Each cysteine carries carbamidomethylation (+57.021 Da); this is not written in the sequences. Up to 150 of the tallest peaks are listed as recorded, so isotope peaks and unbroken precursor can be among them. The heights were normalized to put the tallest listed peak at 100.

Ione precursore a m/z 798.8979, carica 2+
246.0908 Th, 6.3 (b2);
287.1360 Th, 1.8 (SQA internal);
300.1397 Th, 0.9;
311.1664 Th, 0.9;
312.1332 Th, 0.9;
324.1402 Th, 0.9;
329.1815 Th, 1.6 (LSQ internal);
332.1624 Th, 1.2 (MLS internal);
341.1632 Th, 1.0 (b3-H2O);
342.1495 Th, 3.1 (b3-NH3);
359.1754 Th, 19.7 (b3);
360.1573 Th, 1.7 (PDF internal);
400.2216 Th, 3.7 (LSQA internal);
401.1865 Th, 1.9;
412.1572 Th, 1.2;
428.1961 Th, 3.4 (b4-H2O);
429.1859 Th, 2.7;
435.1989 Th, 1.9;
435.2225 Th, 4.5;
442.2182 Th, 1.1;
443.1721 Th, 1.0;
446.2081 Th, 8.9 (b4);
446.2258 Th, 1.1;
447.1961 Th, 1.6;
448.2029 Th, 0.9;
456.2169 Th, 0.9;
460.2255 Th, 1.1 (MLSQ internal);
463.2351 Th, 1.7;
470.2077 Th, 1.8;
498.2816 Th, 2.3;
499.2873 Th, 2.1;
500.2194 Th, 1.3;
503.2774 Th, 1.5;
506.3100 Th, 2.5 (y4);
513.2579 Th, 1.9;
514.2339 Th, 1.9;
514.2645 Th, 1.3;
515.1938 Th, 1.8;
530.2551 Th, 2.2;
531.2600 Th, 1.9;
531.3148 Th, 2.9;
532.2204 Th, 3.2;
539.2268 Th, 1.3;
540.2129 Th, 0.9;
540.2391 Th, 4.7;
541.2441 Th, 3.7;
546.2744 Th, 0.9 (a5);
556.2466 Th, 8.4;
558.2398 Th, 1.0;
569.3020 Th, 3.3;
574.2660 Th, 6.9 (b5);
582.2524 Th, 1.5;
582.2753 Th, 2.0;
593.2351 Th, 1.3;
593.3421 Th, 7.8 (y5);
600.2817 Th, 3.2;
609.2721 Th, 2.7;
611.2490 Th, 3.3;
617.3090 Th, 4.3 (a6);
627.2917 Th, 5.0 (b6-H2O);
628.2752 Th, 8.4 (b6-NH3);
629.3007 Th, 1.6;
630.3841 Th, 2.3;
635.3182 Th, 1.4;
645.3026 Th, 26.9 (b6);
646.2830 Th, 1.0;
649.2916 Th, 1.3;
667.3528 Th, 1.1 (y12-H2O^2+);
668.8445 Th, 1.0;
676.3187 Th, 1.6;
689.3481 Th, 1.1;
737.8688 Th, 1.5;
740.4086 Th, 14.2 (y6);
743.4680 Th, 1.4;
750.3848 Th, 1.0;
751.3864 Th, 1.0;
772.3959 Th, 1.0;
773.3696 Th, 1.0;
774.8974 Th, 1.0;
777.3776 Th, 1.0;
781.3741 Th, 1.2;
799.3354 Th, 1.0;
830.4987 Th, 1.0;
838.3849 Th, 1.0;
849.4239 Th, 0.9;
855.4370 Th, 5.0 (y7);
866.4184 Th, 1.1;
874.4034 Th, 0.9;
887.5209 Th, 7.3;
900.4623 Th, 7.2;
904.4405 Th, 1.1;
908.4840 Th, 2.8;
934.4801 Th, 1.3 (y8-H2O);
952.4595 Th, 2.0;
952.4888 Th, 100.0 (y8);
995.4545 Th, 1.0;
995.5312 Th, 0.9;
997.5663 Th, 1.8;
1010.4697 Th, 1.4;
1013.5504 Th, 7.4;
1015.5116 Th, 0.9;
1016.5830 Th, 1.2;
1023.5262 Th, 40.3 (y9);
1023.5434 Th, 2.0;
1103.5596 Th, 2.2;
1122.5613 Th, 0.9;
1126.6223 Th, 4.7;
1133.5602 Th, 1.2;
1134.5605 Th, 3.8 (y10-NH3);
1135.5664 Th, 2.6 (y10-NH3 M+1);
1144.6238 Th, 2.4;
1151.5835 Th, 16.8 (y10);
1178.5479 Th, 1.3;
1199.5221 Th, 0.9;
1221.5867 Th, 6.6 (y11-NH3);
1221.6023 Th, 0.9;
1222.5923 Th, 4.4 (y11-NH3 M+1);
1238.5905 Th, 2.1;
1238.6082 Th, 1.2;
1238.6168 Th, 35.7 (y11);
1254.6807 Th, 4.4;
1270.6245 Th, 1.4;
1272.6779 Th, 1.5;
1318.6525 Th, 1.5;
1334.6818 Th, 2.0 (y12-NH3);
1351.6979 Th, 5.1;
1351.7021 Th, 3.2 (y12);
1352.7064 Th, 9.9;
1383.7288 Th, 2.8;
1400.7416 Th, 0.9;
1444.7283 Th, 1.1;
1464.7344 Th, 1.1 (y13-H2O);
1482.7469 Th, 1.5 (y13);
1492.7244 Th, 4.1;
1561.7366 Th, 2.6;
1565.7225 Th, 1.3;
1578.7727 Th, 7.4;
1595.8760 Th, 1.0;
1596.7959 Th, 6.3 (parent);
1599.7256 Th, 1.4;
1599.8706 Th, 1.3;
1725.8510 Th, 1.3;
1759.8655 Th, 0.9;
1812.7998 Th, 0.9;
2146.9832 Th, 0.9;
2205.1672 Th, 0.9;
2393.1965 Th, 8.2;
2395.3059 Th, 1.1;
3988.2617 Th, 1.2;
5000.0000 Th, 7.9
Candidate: NMLSQAPDFSAFLR (confidence 65%); or NMLSQAPDFSAFIR (confidence 35%)

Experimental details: The biological material was derived from Adineta vaga. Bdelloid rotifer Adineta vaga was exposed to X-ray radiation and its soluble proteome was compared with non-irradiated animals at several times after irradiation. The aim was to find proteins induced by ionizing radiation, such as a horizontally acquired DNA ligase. Experimental condition: material: whole animal soluble protein extract. Protein digestion was performed with trypsin. Instrument = timsTOF Pro.